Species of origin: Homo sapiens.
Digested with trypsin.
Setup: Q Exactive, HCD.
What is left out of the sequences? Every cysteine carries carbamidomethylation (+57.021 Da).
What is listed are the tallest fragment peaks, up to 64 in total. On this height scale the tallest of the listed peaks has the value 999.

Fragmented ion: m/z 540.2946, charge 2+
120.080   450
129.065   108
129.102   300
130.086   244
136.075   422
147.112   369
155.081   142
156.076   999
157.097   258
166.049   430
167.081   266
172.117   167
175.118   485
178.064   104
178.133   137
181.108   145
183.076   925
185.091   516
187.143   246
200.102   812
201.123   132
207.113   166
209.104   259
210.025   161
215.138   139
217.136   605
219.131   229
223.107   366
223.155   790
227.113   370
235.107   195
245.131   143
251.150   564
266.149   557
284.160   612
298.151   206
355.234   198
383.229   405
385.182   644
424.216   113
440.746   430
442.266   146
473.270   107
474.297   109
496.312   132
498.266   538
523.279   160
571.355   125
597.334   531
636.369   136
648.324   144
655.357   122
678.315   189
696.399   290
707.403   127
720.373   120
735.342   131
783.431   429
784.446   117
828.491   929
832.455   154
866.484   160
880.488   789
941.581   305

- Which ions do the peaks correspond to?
  156.076 -> y1 | 227.113 -> y2 | 298.151 -> y3 | 385.182 -> y4 | 498.266 -> y5 | 597.334 -> y6 | 696.399 -> y7 | 783.431 -> y8 | 880.488 -> y9 | 440.746 -> y9 2+ | 200.102 -> b2 | 209.104 -> y2-H2O | 183.076 -> b2-NH3 | 266.149 -> internal PSV-H2O | 284.160 -> internal PSV | 383.229 -> internal PSVV | 496.312 -> internal PSVVL

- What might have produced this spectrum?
  AQPSVVLSAAH (secure)

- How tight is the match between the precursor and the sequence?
  m/z calculated: 540.2958. Resulting error: -2.3 ppm.

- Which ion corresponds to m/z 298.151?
  The peak at m/z 298.151 belongs to y3, i.e. the last 3 residues (AAH), charge 1+.